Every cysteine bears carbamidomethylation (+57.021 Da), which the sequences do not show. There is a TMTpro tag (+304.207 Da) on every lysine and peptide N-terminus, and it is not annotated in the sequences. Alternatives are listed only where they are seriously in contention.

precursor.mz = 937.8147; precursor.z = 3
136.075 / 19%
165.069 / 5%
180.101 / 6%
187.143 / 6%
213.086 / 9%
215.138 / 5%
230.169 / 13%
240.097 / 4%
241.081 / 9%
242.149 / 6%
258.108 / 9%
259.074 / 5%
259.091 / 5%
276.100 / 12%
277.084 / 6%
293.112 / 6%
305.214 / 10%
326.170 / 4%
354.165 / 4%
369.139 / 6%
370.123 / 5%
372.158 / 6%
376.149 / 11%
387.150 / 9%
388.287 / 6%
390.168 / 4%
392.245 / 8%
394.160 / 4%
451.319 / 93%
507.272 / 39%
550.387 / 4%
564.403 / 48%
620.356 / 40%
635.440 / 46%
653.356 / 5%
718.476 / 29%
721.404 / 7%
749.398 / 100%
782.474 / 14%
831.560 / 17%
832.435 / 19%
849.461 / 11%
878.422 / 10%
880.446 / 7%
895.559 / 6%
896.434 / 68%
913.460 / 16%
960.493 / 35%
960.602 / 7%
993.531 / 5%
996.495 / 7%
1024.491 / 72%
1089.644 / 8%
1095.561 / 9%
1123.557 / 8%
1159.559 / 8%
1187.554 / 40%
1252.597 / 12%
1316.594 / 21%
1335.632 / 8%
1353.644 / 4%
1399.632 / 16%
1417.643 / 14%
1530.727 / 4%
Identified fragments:
| m/z | ion |
|---|---|
| 451.319 | y1 +K |
| 564.403 | y2 +L |
| 635.440 | y3 +A |
| 782.474 | y4 +M(+15.99) |
| 895.559 | y5 +L |
| 392.245 | b1 +S |
| 507.272 | b2 +D |
| 620.356 | b3 +L |
| 749.398 | b4 +E |
| 896.434 | b5 +M(+15.99) |
| 1024.491 | b6 +Q |
| 1187.554 | b7 +Y |
| 1316.594 | b8 +E |
| 1417.643 | b9 +T |
| 1530.727 | b10 +L |
| 718.476 | y4-CH4SO |
| 831.560 | y5-CH4SO |
| 960.602 | y6-CH4SO |
| 1089.644 | y7-CH4SO |
| 832.435 | b5-CH4SO |
| 878.422 | b5-H2O |
| 960.493 | b6-CH4SO |
| 1123.557 | b7-CH4SO |
| 1252.597 | b8-CH4SO |
| 1353.644 | b9-CH4SO |
| 1399.632 | b9-H2O |
| 721.404 | a4 |
| 996.495 | a6 |
| 1159.559 | a7 |
| 187.143 | internal-TL-CO |
| 215.138 | internal-TL |
| 240.097 | internal-QE-H2O |
| 241.081 | internal-EE-H2O |
| 242.149 | internal-LQ |
| 258.108 | internal-QE |
| 259.074 | internal-EM(+15.99)-H2O |
| 259.091 | internal-EE |
| 276.100 | internal-M(+15.99)Q |
| 277.084 | internal-EM(+15.99) |
| 293.112 | internal-YE |
| 369.139 | internal-QEE-H2O |
| 372.158 | internal-LEM(+15.99)-H2O |
| 376.149 | internal-YET-H2O |
| 387.150 | internal-QEE |
| 390.168 | internal-LEM(+15.99) |
| 394.160 | internal-YET |
| 136.075 | imm(Y) |
| 305.214 | cleaved tag |
Peptide call: SDLEM(+15.99)QYETLQEELM(+15.99)ALK
Est. probability: 0.99
Close rivals: nothing close
Share of listed intensity explained: 89% | Bonds covered: 15 of 17 | Source protein: Keratin, type I cytoskeletal 9 (KRT9, P35527) | Protein positions: 272-289

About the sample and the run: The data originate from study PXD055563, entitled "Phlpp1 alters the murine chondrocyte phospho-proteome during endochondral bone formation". The biological material was derived from Mus musculus. Recorded for this sample: material: chondrocytes; extract: total protein (unenriched); fraction: 09. Proteins were subjected to digestion with trypsin. What were the spectra measured on? Orbitrap Fusion Lumos.